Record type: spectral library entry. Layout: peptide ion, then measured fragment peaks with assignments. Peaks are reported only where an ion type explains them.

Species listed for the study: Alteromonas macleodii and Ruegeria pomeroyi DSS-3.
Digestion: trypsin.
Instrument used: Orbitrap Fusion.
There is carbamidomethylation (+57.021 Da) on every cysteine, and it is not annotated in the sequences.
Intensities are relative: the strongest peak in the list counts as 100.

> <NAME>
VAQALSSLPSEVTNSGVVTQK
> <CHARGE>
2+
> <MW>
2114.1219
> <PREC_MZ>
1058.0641
# Ion m/z	Abund	label
185.128	5	internal AL
200.103	10	internal AQ
271.140	12	internal AQA
299.170	18	b3
313.188	4	internal QAL
370.208	17	b4
376.218	13	y3
384.223	7	internal AQAL
413.202	5	internal PSEV
455.297	5	a5
475.287	10	y4
483.293	13	b5
552.312	17	b6-H2O
631.378	8	y6
639.345	9	b7-H2O
718.409	7	y7
752.433	6	b8-H2O
832.456	5	y8
933.501	12	y9
1032.568	5	y10
1248.642	5	y12
1327.682	6	y13-H2O
1328.678	7	y13-NH3
1345.694	100	y13
1458.777	10	y14
1545.815	12	y15
1632.849	16	y16
//
Estimated confidence: firm

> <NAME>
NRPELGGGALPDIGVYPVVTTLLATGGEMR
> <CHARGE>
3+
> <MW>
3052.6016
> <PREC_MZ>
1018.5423
# Ion m/z	Abund	label
169.133	18	internal PV-CO
175.118	13	y1
197.128	24	internal PV
213.086	26	internal PD
271.151	8	b2
296.196	19	internal PVV
306.158	15	y2
326.169	17	internal LPD
383.191	21	internal PDIG
482.258	11	internal PDIGV
549.242	25	y5
650.288	29	y6
674.351	21	b14++
721.326	45	y7
723.885	8	b15++
805.419	9	b16++
834.410	44	y8
852.427	20	b9
937.522	17	a10
947.493	27	y9
965.511	68	b10
1048.541	20	y10
1149.589	42	y11
1177.592	27	b12
1248.657	26	y12
1290.680	8	b13
1347.705	28	b14
1444.777	100	y14
1581.833	15	a16
1607.841	22	y15
1609.831	53	b16
1763.940	8	y17
//
Estimated confidence: firm

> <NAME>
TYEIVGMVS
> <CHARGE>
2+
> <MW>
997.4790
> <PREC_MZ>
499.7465
# Ion m/z	Abund	label
205.118	46	y2
237.123	100	a2
265.118	63	b2
288.138	18	internal VGM
394.161	64	b3
406.198	20	internal YEI
507.244	19	b4
645.325	24	b6-H2O
//
Estimated confidence: firm

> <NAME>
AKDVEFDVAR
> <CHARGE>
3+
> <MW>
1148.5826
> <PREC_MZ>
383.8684
# Ion m/z	Abund	label
158.093	22	y1-NH3
175.119	100	y1
187.108	38	internal DV-CO
200.139	14	b2
215.103	18	internal DV
229.131	21	y2-NH3
246.156	66	y2
263.102	11	internal FD
345.224	87	y3
414.235	13	b4
460.251	80	y4
543.278	13	b5
607.320	26	y5
//
Estimated confidence: firm